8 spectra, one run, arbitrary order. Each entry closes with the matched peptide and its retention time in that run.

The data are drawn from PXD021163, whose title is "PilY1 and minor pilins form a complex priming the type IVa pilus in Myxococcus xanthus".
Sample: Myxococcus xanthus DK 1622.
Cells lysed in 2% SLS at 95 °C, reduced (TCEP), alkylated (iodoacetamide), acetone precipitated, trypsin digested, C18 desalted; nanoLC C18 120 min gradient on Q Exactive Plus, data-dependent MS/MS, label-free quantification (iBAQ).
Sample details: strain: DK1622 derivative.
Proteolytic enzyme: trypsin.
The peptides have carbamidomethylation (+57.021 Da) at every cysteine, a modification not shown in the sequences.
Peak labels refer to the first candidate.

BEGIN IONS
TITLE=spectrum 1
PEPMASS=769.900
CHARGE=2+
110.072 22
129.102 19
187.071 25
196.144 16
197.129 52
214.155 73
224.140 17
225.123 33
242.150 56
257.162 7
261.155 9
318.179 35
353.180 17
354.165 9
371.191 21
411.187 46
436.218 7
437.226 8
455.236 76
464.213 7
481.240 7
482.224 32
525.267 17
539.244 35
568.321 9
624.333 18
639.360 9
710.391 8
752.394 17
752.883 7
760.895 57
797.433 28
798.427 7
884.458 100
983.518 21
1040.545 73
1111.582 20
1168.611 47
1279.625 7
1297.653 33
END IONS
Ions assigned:
261.155	y2
318.179	y3
455.236	y4
568.321	y5
639.360	y6
710.391	y7
797.433	y8
884.458	y9
983.518	y10
1040.545	y11
1111.582	y12
1168.611	y13
1297.653	y14
242.150	b2
371.191	b3
129.102	y1-H2O
437.226	y4-H2O
1279.625	y14-H2O
224.140	b2-H2O
225.123	b2-NH3
353.180	b3-H2O
354.165	b3-NH3
411.187	b4-NH3
481.240	b5-H2O
482.224	b5-NH3
539.244	b6-NH3
214.155	a2
760.895	parent-H2O²⁺
187.071	int. EG
110.072	imm H
Proposed peptide: QLEGAGVSSAAIHGNK
Est. probability: 0.99
Recorded at 23.5 min

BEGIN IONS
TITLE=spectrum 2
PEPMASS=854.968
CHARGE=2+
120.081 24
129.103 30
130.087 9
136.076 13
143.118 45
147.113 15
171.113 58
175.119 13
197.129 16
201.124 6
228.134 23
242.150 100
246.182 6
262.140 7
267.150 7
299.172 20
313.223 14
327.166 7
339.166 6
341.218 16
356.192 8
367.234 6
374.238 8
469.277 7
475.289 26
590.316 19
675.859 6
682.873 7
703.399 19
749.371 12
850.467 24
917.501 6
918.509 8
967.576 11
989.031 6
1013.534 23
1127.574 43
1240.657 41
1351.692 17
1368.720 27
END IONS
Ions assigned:
147.113	y1
246.182	y2
374.238	y4
475.289	y5
590.316	y6
703.399	y7
850.467	y8
1013.534	y9
1127.574	y10
1240.657	y11
1368.720	y12
171.113	b2
242.150	b3
341.218	b4
469.277	b5
129.103	y1-H2O
130.087	y1-NH3
1351.692	y12-NH3
675.859	y12-H2O²⁺
143.118	a2
313.223	a4
228.134	int. VQ
299.172	int. AVQ
356.192	int. QLN
120.081	imm F
136.076	imm Y
Proposed peptide: GIAVQLNYFLDTGAVK
Est. probability: 0.99
Recorded at 93.8 min

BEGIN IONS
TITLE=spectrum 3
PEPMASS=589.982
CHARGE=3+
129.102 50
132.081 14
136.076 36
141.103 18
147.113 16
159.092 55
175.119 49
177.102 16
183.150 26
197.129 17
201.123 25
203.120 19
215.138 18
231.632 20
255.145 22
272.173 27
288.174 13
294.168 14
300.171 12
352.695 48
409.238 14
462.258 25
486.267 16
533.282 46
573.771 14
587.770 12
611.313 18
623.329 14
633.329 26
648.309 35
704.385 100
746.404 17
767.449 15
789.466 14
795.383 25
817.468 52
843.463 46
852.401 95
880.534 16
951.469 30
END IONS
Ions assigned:
175.119	y1
272.173	y2
533.282	y4
648.309	y5
795.383	y6
852.401	y7
951.469	y8
294.168	b2
462.258	b4
231.632	b4²⁺
288.174	b5²⁺
704.385	b6
352.695	b6²⁺
817.468	b7
409.238	b7²⁺
255.145	y2-NH3
Proposed peptide: RHPALELVGFDFNPR
Est. probability: 0.99
Recorded at 70.2 min

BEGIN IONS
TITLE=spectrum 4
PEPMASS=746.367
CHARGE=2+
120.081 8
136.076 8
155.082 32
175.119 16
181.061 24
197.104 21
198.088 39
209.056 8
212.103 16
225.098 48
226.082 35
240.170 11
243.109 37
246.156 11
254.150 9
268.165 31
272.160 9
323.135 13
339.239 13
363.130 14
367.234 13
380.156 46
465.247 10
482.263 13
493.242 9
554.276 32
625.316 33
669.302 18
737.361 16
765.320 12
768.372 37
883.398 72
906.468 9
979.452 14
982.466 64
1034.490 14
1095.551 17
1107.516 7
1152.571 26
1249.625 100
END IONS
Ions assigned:
175.119	y1
554.276	y4
669.302	y5
768.372	y6
883.398	y7
982.466	y8
1095.551	y9
1152.571	y10
1249.625	y11
625.316	y11²⁺
243.109	b2
225.098	b2-H2O
226.082	b2-NH3
323.135	b3-NH3
380.156	b4-NH3
493.242	b5-NH3
737.361	parent-H2O²⁺
155.082	int. PG
212.103	int. NP
268.165	int. PGL
367.234	int. PGLV
482.263	int. PGLVD
120.081	imm F
Proposed peptide: QNPGLVDVDMTFR
Est. probability: 0.99
Recorded at 68.7 min

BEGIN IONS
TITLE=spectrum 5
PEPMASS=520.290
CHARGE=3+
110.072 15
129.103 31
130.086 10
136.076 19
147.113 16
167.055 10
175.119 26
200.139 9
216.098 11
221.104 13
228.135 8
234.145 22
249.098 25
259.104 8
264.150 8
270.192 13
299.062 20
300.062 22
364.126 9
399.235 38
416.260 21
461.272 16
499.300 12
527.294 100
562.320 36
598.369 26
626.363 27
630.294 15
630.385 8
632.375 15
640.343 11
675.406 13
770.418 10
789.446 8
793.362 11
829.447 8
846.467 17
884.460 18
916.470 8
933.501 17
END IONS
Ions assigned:
147.113	y1
234.145	y2
461.272	y4
562.320	y5
675.406	y6
789.446	y7
846.467	y8
933.501	y9
270.192	b2
399.235	b3
527.294	b4
264.150	b4²⁺
626.363	b5
770.418	b7
884.460	b8
129.103	y1-H2O
130.086	y1-NH3
829.447	y8-NH3
916.470	y9-NH3
499.300	a4
598.369	a5
200.139	int. QV-CO
216.098	int. TN
228.135	int. QV
259.104	int. SGN
Proposed peptide: RIEQVSGNLTNLSK
Est. probability: 0.99
Recorded at 35.5 min

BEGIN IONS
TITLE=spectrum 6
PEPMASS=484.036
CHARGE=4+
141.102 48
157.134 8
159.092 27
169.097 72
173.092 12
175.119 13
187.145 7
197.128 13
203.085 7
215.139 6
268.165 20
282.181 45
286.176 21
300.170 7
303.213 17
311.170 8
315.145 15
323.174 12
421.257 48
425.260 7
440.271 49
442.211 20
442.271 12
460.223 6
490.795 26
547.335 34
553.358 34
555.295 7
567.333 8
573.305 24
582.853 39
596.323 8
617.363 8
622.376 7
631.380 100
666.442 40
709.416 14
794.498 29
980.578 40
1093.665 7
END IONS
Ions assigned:
303.213	y2
440.271	y3
553.358	y4
666.442	y5
794.498	y6
980.578	y7
490.795	y7²⁺
1093.665	y8
547.335	y8²⁺
582.853	y9²⁺
631.380	y10²⁺
421.257	y10³⁺
709.416	y12²⁺
215.139	b2
286.176	b3
573.305	b6
197.128	b2-H2O
268.165	b3-H2O
555.295	b6-H2O
187.145	a2
141.102	int. PA-CO
169.097	int. PA
173.092	int. TA
203.085	int. AM
282.181	int. PAL
300.170	int. LW
315.145	int. WQ
159.092	imm W
Proposed peptide: ITAMVGVPALWQLLHRK
Est. probability: 0.99
Recorded at 97.0 min

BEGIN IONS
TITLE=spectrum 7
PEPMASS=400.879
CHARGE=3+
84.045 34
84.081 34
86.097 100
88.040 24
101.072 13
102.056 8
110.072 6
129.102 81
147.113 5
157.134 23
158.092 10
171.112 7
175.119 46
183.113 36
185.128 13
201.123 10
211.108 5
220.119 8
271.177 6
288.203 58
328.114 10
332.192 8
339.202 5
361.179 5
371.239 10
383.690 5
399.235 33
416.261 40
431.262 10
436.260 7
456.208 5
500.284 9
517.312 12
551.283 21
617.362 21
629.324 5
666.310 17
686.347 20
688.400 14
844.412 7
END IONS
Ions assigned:
175.119	y1
288.203	y2
416.261	y3
517.312	y4
844.412	y7
158.092	y1-NH3
271.177	y2-NH3
399.235	y3-NH3
500.284	y4-NH3
211.108	b2-H2O
339.202	b3-H2O
436.260	b4-H2O
551.283	b5-H2O
666.310	b6-H2O
102.056	a1
201.123	a2
328.114	int. PDD
456.208	int. KPDD
84.045	imm E-H2O
84.081	imm K-NH3
86.097	imm L/I
88.040	imm D
101.072	imm Q
Proposed peptide: EVKPDDTQLR
Est. probability: 0.99
Recorded at 14.3 min

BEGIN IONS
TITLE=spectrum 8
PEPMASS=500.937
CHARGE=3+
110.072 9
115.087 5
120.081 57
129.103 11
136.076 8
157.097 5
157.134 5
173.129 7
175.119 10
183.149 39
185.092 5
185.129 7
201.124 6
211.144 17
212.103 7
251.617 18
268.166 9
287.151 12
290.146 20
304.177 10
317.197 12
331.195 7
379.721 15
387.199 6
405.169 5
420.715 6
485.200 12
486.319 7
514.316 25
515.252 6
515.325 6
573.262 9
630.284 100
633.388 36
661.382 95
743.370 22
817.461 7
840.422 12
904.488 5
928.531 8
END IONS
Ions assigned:
290.146	y2
405.169	y3
251.617	y4²⁺
573.262	y5
630.284	y6
743.370	y7
840.422	y8
420.715	y8²⁺
304.177	b2
514.316	b4
661.382	b5
331.195	b5²⁺
379.721	b6²⁺
485.200	y4-NH3
287.151	b2-NH3
486.319	a4
633.388	a5
183.149	int. PL-CO
211.144	int. PL
268.166	int. PLG
120.081	imm F
Proposed peptide: FRPLFPLGAPDRD
Est. probability: 0.99
Recorded at 69.1 min